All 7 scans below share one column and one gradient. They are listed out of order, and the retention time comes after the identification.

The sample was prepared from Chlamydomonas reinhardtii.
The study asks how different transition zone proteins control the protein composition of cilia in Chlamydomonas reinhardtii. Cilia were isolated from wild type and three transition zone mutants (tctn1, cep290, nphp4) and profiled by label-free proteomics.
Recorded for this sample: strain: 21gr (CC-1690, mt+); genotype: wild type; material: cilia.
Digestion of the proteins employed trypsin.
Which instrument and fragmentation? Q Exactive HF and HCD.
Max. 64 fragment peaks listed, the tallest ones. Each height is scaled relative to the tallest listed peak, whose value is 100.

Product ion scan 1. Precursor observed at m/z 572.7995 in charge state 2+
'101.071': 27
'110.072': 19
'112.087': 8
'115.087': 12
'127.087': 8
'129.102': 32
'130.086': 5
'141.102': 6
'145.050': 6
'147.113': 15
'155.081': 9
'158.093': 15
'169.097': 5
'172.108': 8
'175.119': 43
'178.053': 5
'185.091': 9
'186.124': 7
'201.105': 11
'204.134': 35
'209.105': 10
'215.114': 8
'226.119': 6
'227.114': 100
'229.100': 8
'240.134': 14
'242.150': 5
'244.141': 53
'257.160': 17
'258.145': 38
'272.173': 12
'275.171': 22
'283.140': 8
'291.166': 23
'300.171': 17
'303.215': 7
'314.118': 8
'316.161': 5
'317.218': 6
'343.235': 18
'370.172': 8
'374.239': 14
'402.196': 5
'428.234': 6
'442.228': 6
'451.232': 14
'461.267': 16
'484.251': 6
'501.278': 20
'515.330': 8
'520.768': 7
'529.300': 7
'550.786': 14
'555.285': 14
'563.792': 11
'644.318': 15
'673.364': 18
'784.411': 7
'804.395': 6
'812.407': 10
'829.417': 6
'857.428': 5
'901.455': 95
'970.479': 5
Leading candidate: SRPMTAPATGR (prob. 99%)
Identified fragments: {"227.11": "b2-NH3", "901.46": "y9", "244.14": "b2", "175.12": "y1", "501.28": "y5", "673.36": "y7", "644.32": "b6", "158.09": "y1-NH3", "555.29": "y6-NH3", "240.13": "internal-APA", "451.23": "y9²⁺", "563.79": "p-H2O²⁺", "201.11": "internal-PM-CO", "812.41": "b8", "112.09": "imm. R-NH3", "229.10": "internal-PM", "215.11": "y2-NH3", "520.77": "y10-NH3²⁺", "784.41": "a8", "484.25": "y5-NH3", "141.10": "internal-AP-CO", "442.23": "y9-H2O²⁺", "970.48": "b10", "169.10": "internal-AP", "316.16": "y3-NH3"}
RT: 6.5 min

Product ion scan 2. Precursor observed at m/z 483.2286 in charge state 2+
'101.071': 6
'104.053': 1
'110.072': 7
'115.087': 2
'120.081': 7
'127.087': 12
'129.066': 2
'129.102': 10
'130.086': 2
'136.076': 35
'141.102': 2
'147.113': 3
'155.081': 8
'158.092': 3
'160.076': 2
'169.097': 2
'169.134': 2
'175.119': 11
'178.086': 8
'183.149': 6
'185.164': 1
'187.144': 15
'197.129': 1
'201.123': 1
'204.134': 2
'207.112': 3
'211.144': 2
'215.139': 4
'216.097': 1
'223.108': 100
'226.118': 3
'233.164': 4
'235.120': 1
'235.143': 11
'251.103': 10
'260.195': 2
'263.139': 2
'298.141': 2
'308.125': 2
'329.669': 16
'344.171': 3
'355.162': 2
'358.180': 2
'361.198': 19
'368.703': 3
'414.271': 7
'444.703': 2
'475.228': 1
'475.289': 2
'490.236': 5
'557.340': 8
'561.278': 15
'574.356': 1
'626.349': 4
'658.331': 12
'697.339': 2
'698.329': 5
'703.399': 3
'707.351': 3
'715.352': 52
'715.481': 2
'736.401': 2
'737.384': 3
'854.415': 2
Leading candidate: SYGPAEWR (prob. 99%)
Identified fragments: {"223.11": "a2", "715.35": "y6", "136.08": "imm. Y", "361.20": "y2", "329.67": "y5²⁺", "561.28": "y4", "658.33": "y5", "127.09": "internal-GP-CO", "175.12": "y1", "251.10": "b2", "155.08": "internal-GP", "490.24": "y3", "698.33": "y6-NH3", "344.17": "y2-NH3", "226.12": "internal-GPA", "158.09": "y1-NH3", "169.10": "internal-PA", "308.13": "b3", "141.10": "internal-PA-CO", "358.18": "y6²⁺", "355.16": "internal-GPAE", "298.14": "internal-PAE", "697.34": "y6-H2O"}
RT: 32.6 min

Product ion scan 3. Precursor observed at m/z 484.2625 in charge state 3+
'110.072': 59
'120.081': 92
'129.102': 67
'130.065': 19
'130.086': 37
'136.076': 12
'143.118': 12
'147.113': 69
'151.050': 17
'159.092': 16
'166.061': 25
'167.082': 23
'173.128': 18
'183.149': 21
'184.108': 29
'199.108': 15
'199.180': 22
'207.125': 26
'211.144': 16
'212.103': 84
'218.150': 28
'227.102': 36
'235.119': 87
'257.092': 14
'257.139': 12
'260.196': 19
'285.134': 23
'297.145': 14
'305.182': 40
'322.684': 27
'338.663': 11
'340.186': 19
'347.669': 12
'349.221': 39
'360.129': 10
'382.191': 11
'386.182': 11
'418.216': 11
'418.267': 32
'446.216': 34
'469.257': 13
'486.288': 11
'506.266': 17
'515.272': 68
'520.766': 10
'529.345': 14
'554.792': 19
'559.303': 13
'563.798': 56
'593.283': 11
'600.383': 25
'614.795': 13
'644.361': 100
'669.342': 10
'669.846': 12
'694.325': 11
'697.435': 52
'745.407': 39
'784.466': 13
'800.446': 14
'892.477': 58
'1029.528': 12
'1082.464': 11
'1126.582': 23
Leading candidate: LPNPHFTPELSAK (prob. 99%)
Identified fragments: {"644.36": "y6", "120.08": "imm. F", "235.12": "internal-PH", "212.10": "internal-PN", "147.11": "y1", "515.27": "y9²⁺", "129.10": "y1-H2O", "110.07": "imm. H", "892.48": "y8", "563.80": "y10²⁺", "305.18": "y3", "745.41": "y7", "130.09": "y1-NH3", "227.10": "internal-PE", "446.22": "internal-PNPH", "418.27": "y4", "184.11": "internal-PN-CO", "218.15": "y2", "322.68": "y6²⁺", "207.13": "internal-PH-CO", "1126.58": "y10", "285.13": "internal-HF", "183.15": "a2", "340.19": "internal-PEL", "554.79": "y10-H2O²⁺", "506.27": "y9-H2O²⁺", "211.14": "b2", "199.11": "internal-TP", "559.30": "b5", "669.85": "y12²⁺ M+1", "1029.53": "y9", "257.14": "internal-HF-CO", "386.18": "internal-HFT", "593.28": "internal-PNPHF", "694.33": "internal-PNPHFT", "669.34": "y12²⁺"}
RT: 78.5 min

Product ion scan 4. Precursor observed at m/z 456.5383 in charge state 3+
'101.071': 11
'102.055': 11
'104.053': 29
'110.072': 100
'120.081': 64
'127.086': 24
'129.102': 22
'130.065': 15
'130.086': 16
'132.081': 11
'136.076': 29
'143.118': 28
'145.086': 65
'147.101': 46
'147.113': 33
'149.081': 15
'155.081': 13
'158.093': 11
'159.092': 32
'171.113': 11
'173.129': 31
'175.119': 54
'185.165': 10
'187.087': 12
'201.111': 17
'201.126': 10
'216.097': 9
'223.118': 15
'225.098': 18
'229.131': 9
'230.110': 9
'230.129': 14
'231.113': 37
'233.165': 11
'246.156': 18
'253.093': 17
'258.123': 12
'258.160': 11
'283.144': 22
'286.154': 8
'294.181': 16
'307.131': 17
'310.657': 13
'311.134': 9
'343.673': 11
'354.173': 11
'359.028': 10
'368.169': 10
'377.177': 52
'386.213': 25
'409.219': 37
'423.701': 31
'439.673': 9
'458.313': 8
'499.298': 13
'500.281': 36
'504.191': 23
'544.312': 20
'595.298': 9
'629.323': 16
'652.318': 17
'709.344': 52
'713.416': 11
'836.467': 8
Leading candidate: QFMDHGGWYAR (prob. 99%)
Identified fragments: {"110.07": "imm. H", "120.08": "imm. F", "175.12": "y1", "709.34": "y6", "409.22": "y3", "159.09": "imm. W", "423.70": "y7²⁺", "104.05": "imm. M", "136.08": "imm. Y", "504.19": "b4-H2O", "246.16": "y2", "652.32": "y5", "258.12": "b2-H2O", "158.09": "y1-NH3", "101.07": "a1", "229.13": "y2-NH3", "595.30": "y4"}
RT: 53.8 min

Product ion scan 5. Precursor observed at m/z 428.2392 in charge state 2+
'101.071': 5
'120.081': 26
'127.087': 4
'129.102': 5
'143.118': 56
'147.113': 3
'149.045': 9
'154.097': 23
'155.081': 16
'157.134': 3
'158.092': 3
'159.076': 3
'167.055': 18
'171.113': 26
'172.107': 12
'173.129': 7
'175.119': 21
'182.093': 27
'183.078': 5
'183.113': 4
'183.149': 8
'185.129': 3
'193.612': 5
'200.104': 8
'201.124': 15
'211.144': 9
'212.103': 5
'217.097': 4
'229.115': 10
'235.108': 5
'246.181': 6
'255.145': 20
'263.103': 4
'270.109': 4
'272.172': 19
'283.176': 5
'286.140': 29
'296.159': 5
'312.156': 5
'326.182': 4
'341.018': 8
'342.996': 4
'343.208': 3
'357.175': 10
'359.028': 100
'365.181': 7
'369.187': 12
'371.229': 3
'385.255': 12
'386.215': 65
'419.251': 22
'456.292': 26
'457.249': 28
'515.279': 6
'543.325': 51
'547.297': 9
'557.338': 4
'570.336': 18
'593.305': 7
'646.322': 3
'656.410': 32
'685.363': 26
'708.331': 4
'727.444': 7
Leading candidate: GLDLAPGGR (prob. 99%)
Identified fragments: {"386.22": "y4", "143.12": "a2", "286.14": "b3", "457.25": "y5", "685.36": "y7", "171.11": "b2", "175.12": "y1", "570.34": "y6", "369.19": "y4-NH3", "212.10": "internal-PGG", "193.61": "y4²⁺", "158.09": "y1-NH3"}
Probably co-isolated: QALSALPR (2+, m/z 428.26): b2 200.10, y2 272.17, y3 385.26, y4 456.29, y5 543.33, y6 656.41, y7 727.44
RT: 28.2 min

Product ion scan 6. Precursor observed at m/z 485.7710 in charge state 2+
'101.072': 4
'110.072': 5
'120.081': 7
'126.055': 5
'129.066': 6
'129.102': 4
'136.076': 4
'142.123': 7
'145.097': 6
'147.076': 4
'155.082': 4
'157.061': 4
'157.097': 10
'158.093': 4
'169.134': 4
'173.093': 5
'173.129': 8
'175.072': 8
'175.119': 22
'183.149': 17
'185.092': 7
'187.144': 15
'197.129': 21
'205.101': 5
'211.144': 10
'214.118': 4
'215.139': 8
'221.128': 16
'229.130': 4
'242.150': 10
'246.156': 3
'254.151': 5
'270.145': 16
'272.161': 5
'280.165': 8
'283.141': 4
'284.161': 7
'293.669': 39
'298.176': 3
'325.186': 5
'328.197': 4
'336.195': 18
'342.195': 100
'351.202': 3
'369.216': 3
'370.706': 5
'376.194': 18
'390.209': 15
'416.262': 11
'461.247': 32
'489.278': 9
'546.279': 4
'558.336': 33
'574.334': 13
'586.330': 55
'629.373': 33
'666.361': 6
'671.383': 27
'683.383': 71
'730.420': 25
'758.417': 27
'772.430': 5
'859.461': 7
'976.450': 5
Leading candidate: SSLPPIGGSR (prob. 99%)
Identified fragments: {"342.20": "y7²⁺", "683.38": "y7", "586.33": "y6", "293.67": "y6²⁺", "175.12": "y1", "376.19": "y4", "183.15": "internal-LP-CO", "270.15": "b3-H2O", "211.14": "internal-LP", "489.28": "y5", "280.17": "internal-SLP-H2O", "175.07": "b2", "666.36": "y7-NH3", "325.19": "internal-PIGG", "158.09": "y1-NH3", "147.08": "a2", "157.06": "b2-H2O", "298.18": "internal-SLP"}
Probably co-isolated: AGLTAAAAVAR (2+, m/z 486.29): b2 129.07, b3 242.15, y2 246.16, y4 416.26, y6 558.34, y7 629.37, y8 730.42
RT: 28.6 min

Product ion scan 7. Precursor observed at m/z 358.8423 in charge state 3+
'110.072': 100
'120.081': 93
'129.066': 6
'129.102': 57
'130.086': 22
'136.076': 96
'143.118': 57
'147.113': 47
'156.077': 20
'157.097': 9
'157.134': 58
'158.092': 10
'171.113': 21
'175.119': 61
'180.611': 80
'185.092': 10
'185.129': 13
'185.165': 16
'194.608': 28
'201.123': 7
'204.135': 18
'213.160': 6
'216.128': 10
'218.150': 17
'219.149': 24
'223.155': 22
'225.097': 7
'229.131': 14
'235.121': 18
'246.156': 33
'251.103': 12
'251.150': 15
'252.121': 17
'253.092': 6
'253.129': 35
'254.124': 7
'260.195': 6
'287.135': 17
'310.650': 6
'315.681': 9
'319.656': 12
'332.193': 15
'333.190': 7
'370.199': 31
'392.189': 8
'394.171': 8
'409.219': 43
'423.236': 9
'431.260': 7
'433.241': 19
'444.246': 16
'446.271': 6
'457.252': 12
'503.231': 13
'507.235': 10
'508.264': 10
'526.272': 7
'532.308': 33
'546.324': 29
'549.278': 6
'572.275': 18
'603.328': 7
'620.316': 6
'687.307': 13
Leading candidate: HIHDYYAR (prob. 99%)
Identified fragments: {"110.07": "imm. H", "136.08": "imm. Y", "175.12": "y1", "409.22": "y3", "246.16": "y2", "370.20": "b3-H2O", "194.61": "b3²⁺", "223.16": "a2", "572.28": "y4", "252.12": "b4²⁺", "251.15": "b2", "229.13": "y2-NH3", "503.23": "b4", "687.31": "y5", "158.09": "y1-NH3", "392.19": "y3-NH3"}
RT: 6.2 min